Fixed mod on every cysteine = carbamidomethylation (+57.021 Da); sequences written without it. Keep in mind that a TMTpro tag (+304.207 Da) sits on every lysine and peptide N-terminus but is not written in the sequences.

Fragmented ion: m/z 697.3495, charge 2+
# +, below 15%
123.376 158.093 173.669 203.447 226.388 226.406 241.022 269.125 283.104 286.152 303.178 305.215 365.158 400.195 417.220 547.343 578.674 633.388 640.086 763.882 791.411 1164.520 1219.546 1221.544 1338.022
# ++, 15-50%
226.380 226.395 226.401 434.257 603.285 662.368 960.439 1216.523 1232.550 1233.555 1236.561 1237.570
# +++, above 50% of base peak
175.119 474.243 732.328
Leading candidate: ELDEEGNQR
Confidence: 99%
Also possible: none
Matched intensity: 55% | Bonds covered: 8 of 8 | Source protein: Rho-associated protein kinase 1 (Rock1, Q63644) | Taxon: Rattus norvegicus | Neutral mass: 1392.684 Da | Residues the ladder does not order: none
Assignments: 158.093 -> y1-NH3, 175.119 -> y1, 286.152 -> y2-NH3, 303.178 -> y2, 305.215 -> intact tag, 400.195 -> y3-NH3, 417.220 -> y3, 434.257 -> b1, 474.243 -> y4, 547.343 -> b2, 603.285 -> y5, 662.368 -> b3, 732.328 -> y6, 791.411 -> b4, 960.439 -> y8

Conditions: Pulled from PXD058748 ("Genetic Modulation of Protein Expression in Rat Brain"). The specimen is from Rattus norvegicus. The digest was prepared with trypsin. Fragmentation was carried out by HCD, with Orbitrap Fusion as the instrument.